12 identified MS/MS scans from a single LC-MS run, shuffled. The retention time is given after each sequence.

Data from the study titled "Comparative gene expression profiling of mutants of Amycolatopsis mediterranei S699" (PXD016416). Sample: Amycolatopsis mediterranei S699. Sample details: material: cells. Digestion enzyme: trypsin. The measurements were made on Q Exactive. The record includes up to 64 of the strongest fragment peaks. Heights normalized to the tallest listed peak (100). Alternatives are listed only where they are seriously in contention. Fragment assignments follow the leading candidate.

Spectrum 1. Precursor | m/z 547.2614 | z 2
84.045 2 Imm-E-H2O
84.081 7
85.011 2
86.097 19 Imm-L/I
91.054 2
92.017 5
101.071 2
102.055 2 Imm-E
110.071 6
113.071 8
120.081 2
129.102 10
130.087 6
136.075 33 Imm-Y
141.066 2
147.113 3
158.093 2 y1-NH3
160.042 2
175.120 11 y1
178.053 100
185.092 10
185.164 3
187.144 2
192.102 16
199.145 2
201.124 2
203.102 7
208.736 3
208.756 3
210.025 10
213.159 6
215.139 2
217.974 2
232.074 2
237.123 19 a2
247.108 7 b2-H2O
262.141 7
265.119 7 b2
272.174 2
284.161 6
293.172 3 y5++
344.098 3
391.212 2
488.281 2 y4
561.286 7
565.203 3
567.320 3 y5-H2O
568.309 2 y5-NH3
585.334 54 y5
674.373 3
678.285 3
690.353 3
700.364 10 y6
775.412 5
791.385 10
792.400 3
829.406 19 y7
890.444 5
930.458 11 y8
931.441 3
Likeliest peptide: YTEDPLAER, very strong
RT (min): 38.2

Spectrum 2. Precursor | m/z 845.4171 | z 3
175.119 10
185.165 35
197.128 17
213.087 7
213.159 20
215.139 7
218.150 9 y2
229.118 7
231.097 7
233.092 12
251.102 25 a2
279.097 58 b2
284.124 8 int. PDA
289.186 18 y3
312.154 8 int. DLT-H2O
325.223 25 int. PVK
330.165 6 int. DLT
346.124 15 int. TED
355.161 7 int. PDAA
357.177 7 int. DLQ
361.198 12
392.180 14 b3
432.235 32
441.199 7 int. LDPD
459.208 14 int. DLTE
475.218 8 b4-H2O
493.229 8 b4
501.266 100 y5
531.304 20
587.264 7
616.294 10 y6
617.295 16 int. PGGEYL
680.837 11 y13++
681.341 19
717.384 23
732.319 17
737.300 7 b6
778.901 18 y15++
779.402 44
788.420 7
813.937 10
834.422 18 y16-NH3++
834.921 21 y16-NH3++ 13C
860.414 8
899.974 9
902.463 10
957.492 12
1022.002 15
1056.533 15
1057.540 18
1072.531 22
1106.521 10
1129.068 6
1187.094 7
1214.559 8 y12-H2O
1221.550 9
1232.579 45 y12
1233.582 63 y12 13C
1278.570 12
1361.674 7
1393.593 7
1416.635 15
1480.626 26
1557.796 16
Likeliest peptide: YDLTEDLQPVKPGGEYLDPDAAK, very strong
RT (min): 46.4

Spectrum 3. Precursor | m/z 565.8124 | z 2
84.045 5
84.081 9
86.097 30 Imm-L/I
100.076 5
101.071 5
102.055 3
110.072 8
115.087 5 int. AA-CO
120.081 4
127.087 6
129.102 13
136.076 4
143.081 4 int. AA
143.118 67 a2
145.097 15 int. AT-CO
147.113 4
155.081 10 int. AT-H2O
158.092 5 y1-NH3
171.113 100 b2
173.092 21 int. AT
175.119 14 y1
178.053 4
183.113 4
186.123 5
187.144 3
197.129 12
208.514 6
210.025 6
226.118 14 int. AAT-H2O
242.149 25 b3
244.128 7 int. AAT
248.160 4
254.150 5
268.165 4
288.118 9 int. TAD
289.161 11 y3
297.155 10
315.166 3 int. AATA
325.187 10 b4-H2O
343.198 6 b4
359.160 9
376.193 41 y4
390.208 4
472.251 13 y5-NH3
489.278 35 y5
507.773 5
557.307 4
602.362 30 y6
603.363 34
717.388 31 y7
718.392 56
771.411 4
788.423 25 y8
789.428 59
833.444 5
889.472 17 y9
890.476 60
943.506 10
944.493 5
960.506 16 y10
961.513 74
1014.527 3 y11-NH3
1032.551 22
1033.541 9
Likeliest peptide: VAATADLISGGR, very strong
RT (min): 34.3

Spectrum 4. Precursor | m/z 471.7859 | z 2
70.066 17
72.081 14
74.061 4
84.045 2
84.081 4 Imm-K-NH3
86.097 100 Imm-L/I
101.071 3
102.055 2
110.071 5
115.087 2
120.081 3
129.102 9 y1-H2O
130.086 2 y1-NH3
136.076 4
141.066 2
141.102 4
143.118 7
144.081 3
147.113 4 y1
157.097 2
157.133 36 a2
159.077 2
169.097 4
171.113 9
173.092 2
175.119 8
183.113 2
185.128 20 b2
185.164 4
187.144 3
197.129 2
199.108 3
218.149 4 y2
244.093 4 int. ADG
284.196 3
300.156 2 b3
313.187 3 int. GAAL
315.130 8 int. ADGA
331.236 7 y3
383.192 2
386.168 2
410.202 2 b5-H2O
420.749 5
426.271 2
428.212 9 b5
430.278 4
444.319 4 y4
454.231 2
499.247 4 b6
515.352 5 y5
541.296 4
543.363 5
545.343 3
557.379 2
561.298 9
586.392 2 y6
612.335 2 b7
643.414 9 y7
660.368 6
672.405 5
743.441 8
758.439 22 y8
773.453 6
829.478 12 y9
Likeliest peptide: LADGAALLAK, very strong
Looks chimeric with: TPAELAALR [z=2] - y1 175.12, b2 199.11, y4 430.28, y5 543.36, y6 672.41, y7 743.44
RT (min): 35.6

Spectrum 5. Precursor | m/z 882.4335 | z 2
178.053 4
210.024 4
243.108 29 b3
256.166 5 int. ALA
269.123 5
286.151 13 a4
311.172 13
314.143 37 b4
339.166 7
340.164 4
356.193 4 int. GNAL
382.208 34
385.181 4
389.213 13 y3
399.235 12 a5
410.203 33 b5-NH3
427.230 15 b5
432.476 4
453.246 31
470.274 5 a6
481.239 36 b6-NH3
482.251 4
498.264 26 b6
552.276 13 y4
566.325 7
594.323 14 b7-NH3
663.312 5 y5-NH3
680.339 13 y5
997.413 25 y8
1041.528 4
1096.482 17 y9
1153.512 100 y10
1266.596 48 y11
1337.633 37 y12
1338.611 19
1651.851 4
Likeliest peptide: AGNALAIGVDSDQYNQK, very strong
RT (min): 37.3

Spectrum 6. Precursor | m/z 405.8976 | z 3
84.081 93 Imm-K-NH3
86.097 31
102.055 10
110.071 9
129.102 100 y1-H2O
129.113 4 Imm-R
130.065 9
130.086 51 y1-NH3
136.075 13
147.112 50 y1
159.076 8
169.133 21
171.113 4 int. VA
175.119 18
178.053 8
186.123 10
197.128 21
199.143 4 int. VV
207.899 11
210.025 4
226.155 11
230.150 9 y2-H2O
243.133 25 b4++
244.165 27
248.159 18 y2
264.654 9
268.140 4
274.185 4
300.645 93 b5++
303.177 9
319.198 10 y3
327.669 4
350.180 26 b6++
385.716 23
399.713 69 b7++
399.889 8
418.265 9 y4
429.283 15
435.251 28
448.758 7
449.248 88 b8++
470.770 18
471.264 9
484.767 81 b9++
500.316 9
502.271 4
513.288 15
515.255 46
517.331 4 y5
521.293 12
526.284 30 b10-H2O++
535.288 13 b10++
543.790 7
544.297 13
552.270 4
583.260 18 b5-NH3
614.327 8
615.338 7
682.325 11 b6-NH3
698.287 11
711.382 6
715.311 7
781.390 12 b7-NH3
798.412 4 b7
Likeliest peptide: GRRDDVVVATK, very strong
RT (min): 30.9

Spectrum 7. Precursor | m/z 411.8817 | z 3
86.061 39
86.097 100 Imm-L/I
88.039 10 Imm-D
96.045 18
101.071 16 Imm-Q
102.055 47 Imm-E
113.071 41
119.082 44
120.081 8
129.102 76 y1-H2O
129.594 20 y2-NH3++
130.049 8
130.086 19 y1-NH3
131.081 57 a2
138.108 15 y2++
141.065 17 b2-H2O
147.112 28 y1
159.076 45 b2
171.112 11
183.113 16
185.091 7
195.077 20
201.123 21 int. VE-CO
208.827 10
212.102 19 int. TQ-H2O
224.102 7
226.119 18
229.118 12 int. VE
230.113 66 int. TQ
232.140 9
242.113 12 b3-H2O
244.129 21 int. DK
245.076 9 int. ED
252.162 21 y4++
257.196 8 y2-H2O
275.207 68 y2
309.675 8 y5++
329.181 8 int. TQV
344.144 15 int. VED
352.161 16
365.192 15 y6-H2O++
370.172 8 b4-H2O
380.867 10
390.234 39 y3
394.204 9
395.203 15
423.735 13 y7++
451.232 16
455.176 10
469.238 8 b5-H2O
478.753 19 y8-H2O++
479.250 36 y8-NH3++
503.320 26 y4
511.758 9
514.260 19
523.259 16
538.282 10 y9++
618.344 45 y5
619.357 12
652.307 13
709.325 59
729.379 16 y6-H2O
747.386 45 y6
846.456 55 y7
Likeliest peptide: GTTQVEDLDKK, very strong
Looks chimeric with: LGEQYGR [z=2] - b2 171.11, y2 232.14, y3 395.20, y4 523.26, y5 652.31, y6 709.33
RT (min): 24.5

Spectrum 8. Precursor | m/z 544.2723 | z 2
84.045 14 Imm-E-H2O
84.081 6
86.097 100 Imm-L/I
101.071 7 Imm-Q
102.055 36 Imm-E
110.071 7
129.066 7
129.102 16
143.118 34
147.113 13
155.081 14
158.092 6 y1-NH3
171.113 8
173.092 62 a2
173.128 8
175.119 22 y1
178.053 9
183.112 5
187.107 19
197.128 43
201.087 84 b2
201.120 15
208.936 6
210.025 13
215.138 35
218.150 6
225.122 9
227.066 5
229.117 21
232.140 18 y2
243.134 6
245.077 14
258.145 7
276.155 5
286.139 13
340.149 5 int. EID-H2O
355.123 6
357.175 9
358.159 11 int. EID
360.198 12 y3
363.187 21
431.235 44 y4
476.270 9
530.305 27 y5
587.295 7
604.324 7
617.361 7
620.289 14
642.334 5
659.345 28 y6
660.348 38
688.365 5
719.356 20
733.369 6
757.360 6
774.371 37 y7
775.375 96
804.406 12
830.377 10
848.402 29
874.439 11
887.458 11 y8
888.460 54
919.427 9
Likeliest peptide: AEIDEVAQGR, very strong
RT (min): 33.6

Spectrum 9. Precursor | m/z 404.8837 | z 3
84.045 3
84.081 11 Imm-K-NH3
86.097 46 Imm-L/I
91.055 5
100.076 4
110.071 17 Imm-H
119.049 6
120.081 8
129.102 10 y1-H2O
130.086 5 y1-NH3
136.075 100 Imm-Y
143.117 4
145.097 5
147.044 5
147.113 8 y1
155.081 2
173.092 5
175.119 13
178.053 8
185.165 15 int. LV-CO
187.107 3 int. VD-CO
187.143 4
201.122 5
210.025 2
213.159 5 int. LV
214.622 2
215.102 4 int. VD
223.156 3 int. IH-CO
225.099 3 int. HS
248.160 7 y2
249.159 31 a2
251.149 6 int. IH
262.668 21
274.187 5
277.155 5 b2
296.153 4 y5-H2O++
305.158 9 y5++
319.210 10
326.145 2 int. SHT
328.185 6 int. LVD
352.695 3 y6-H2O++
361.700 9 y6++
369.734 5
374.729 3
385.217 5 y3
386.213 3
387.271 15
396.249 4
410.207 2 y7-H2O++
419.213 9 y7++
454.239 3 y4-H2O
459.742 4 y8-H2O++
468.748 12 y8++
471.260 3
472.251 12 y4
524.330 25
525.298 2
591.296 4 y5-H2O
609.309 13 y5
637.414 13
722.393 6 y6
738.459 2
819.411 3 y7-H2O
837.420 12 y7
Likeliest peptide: YLVDIHSHTK, very strong
RT (min): 28.8

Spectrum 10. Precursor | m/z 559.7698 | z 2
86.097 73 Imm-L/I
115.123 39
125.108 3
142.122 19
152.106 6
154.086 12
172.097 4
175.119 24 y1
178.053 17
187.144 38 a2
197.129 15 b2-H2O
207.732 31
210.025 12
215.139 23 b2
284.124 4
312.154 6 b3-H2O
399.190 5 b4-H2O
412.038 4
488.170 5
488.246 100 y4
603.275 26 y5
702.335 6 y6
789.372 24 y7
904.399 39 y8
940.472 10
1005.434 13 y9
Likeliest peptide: LTDSVDPTDR, very strong
RT (min): 28.3

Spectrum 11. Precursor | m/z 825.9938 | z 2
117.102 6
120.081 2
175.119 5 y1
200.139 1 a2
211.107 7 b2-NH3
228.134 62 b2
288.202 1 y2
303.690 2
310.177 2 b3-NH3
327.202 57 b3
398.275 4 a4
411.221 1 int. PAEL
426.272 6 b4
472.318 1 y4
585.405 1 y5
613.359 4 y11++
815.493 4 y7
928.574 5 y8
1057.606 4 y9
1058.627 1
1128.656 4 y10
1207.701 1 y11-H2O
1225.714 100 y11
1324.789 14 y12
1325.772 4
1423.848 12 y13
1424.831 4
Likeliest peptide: VQVVPAELTELALLR, very strong
RT (min): 55.3

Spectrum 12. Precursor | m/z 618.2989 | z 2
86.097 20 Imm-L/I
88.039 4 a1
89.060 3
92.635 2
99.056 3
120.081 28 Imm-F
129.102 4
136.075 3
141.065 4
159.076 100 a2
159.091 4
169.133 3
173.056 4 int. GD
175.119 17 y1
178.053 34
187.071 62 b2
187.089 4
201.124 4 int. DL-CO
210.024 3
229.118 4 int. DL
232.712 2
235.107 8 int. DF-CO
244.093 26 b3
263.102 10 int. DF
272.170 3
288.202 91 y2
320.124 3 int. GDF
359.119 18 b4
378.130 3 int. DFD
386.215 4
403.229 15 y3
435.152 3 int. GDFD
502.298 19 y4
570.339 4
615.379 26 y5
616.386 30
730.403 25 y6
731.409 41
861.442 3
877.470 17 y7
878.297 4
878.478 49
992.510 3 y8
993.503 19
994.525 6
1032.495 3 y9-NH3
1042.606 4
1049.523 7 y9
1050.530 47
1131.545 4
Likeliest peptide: DAGDFDLVDLR, very strong
RT (min): 54.4